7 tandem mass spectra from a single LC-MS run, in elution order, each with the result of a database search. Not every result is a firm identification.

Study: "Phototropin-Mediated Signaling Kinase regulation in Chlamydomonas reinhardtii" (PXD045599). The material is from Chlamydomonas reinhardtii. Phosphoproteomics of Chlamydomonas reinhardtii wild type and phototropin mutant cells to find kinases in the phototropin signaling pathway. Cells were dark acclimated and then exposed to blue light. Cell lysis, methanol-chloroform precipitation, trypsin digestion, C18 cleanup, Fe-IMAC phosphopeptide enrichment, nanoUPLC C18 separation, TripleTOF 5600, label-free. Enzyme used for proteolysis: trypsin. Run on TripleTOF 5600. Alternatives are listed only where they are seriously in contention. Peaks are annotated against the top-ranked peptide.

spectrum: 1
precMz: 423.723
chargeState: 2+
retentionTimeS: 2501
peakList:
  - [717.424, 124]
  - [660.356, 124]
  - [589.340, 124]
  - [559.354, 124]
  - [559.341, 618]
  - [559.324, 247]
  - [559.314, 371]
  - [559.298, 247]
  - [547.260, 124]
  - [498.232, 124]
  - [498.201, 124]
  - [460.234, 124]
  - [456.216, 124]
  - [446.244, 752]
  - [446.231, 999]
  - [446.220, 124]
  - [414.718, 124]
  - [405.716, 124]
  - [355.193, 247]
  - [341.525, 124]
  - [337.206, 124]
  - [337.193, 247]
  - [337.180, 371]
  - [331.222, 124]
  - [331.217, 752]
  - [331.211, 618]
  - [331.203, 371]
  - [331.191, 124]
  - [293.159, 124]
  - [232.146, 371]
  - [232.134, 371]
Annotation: y3 = 331.211 | y4 = 446.231 | y5 = 559.324 | y6 = 660.356 | parent-H2O(2+) = 414.718
Best match: EGTLDVGR
Certainty: 98%
Alternatives: none in contention
Molecular formula: C34H59N11O14
Protein: Uncharacterized protein (CHLRE_12g534450v5, A8IVP1)
Order not fixed by the main ion series: E1-G2, V6-R8

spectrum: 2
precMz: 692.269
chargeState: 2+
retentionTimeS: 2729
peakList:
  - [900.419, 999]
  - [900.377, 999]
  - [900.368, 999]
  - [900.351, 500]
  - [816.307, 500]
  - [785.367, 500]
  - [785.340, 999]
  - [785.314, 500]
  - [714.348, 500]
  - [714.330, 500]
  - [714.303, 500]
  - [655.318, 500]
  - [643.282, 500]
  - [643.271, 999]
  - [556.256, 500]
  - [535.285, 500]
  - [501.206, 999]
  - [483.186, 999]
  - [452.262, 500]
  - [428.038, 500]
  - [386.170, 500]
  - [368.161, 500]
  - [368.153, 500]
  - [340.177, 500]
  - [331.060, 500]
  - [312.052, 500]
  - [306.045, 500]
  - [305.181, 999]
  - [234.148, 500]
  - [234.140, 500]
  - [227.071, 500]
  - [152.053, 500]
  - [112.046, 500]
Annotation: y2 = 234.148 | y3 = 305.181 | y6 = 714.303 | y7 = 785.340 | y8 = 900.377 | y9(2+) = 501.206 | y5-CH4SO = 535.285 | b5-H3PO4 = 386.170 | parent-H3PO4(2+) = 643.271
Best match: SGAS[Phospho]TDADM[Oxidation]FASK
Certainty: 75%
Alternatives: S[Phospho]GASTDADM[Oxidation]FASK - 20%
The fragments leave the site open.
Protein: Uncharacterized protein (CHLRE_03g145247v5, A8J328)

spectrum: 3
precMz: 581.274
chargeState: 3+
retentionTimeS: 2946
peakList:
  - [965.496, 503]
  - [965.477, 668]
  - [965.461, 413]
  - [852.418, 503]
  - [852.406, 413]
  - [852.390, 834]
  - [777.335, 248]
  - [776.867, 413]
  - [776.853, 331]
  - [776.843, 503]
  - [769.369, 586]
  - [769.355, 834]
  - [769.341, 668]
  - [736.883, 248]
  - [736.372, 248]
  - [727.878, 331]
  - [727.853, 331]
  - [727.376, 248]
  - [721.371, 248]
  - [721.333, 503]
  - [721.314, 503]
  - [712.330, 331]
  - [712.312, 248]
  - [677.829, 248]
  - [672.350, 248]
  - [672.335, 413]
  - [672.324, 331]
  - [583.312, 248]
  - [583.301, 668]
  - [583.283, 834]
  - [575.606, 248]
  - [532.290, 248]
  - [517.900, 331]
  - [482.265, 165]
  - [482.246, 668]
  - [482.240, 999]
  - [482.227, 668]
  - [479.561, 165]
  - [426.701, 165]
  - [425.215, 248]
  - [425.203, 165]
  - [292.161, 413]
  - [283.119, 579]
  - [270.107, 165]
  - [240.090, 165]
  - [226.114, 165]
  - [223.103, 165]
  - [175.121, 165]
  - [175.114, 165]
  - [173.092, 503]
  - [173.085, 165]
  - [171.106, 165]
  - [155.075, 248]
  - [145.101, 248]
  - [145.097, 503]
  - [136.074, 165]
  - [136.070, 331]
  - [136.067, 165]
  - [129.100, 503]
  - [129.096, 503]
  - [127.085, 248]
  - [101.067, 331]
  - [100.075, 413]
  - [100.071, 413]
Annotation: y1 = 175.121 | y3 = 425.215 | y4 = 482.240 | y5 = 583.283 | y6 = 712.330 | y7 = 769.341 | y12(2+) = 721.314 | b2 = 173.092 | y8-H3PO4 = 852.390 | y8-H3PO4(2+) = 426.701 | y9-H3PO4 = 965.461 | y12-H3PO4(2+) = 672.335 | y12-H2O(2+) = 712.312 | y13-H3PO4(2+) = 736.372 | y13-NH3(2+) = 776.843 | a2 = 145.097 | immonium Y = 136.074
Best match: ATQSYKLT[Phospho]GETGSYR
Certainty: 98%
Alternatives: none in contention
Molecular formula: C71H113N20O29P
Protein: Protein kinase domain-containing protein (CHLRE_12g507750v5, A0A2K3D2U5)
Order not fixed by the main ion series: A1-T2, S4-T8, S13-Y14

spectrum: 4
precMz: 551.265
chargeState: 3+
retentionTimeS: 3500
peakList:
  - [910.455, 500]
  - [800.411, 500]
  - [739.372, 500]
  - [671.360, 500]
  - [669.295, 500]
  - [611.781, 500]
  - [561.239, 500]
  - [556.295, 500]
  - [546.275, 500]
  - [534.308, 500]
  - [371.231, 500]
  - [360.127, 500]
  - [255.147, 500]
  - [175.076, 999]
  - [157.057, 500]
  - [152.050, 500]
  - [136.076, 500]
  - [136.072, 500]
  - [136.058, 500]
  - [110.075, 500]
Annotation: y4 = 534.308 | y5 = 671.360 | y6 = 800.411 | y8(2+) = 546.275 | y9(2+) = 611.781 | b5 = 561.239 | y2-NH3 = 255.147 | y7-H2O = 910.455 | a2 = 175.076 | immonium H = 110.075 | immonium Y = 136.076
Best match: DSLNMYQEHYVPR
Certainty: 90%
Alternatives: none in contention
Molecular formula: C72H106N20O23S
Protein: Soluble inorganic pyrophosphatase 2 (ppa2, Q949J1)
Order not fixed by the main ion series: D1-N4, Y6-Q7, Y10-R13

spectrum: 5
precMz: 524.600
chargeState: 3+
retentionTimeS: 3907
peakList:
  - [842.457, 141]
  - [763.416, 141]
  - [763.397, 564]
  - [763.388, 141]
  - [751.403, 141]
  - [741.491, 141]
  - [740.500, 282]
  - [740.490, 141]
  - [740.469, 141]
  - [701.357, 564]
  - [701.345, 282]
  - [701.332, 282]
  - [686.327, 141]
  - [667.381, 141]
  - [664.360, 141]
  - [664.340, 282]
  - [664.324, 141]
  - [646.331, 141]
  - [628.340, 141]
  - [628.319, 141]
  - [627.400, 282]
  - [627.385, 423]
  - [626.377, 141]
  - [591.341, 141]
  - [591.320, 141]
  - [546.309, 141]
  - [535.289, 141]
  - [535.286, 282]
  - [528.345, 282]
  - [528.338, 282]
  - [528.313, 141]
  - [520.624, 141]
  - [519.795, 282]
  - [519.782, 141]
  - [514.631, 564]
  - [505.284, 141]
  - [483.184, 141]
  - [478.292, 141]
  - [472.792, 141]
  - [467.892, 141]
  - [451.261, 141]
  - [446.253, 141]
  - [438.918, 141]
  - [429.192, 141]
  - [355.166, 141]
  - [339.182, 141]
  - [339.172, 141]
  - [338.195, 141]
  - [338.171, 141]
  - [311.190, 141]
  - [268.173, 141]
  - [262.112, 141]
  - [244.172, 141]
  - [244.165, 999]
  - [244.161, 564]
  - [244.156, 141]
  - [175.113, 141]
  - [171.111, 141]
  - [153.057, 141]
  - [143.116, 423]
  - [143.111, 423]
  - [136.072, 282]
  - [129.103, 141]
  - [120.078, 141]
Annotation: y2 = 244.165 | y5 = 535.289 | y6 = 664.324 | y7 = 763.397 | y8(2+) = 446.253 | y9(2+) = 519.782 | y12(2+) = 701.345 | y12(3+) = 467.892 | b2 = 171.111 | y1-H2O = 129.103 | y6-H2O = 646.331 | a2 = 143.116
Best match: GLM[Oxidation]TDFKVEGSFPK
Certainty: 99%
Alternatives: none in contention
Molecular formula: C71H110N16O22S
Order not fixed by the main ion series: G1-L2, M3-D5, G10-F12, P13-K14

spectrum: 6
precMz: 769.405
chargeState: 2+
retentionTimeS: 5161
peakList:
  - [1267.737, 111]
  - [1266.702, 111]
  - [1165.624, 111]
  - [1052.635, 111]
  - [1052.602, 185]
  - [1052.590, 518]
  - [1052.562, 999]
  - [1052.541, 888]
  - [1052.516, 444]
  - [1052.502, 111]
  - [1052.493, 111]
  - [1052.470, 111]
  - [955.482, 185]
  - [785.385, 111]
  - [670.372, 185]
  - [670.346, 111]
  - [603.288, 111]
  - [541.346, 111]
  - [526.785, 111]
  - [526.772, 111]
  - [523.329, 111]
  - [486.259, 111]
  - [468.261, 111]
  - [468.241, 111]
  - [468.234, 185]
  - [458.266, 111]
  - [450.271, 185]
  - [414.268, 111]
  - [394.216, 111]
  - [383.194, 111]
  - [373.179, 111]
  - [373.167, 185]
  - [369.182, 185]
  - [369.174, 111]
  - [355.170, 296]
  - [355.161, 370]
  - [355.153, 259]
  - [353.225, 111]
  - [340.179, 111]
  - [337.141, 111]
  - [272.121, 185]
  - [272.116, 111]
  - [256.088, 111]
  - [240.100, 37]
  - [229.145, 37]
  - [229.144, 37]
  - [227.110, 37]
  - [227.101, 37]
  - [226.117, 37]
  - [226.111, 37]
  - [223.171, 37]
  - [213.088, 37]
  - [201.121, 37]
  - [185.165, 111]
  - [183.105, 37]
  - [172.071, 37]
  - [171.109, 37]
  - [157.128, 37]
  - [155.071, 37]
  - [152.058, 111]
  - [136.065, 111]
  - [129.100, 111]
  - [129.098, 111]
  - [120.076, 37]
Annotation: y4 = 450.271 | y6 = 670.346 | y7 = 785.385 | y9 = 955.482 | y10 = 1052.541 | y10(2+) = 526.772 | y11 = 1165.624 | b3 = 272.121 | b4 = 373.167 | b5 = 486.259 | b4-H2O = 355.161 | b5-H2O = 468.241 | internal-PGID = 383.194
Best match: DGVTLPGIDGYFGVK
Certainty: 99%
Alternatives: none in contention
Molecular formula: C71H108N16O22
Protein: ATP synthase F1 complex delta/epsilon subunit N-terminal domain-containing protein (CHLRE_11g467707v5, A8J9X1)
Order not fixed by the main ion series: D1-V3, G7-I8, G10-Y11, F12-K15

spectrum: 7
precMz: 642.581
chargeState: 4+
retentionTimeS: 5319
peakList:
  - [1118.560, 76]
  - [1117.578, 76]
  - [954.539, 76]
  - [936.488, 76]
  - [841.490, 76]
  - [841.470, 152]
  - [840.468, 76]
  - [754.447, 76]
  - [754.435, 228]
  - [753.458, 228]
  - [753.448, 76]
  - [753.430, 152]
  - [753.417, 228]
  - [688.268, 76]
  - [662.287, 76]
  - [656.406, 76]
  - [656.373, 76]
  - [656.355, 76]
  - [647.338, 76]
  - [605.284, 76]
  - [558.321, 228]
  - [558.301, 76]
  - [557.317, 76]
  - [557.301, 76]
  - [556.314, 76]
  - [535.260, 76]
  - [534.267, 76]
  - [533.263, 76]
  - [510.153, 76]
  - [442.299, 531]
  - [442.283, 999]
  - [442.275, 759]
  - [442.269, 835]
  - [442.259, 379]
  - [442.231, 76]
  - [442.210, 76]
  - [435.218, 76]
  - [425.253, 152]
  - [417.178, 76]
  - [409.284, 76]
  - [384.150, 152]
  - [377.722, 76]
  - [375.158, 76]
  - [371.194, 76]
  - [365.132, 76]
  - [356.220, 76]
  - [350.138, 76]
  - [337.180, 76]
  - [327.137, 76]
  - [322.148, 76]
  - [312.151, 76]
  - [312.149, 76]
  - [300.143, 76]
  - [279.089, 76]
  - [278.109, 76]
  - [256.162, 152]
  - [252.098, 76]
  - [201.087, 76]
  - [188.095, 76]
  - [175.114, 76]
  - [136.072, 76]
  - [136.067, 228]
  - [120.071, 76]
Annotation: y4 = 442.275 | y5 = 557.301 | y6 = 656.373 | y7 = 753.430 | y8 = 840.468 | y10 = 1117.578 | b3 = 256.162 | b6 = 647.338 | b11 = 1118.560 | y4-NH3 = 425.253 | y9-H2O = 936.488
Best match: AAILYDAIAESQGFYNSPVDPAVR
Certainty: 90%
Alternatives: none in contention
Molecular formula: C116H175N29O37
Protein: Phosphoserine aminotransferase (CHLRE_07g331550v5, A8IH03)
Order not fixed by the main ion series: A1-I3, L4-D6, A7-S11, Q12-F14, Y15-N16, P21-R24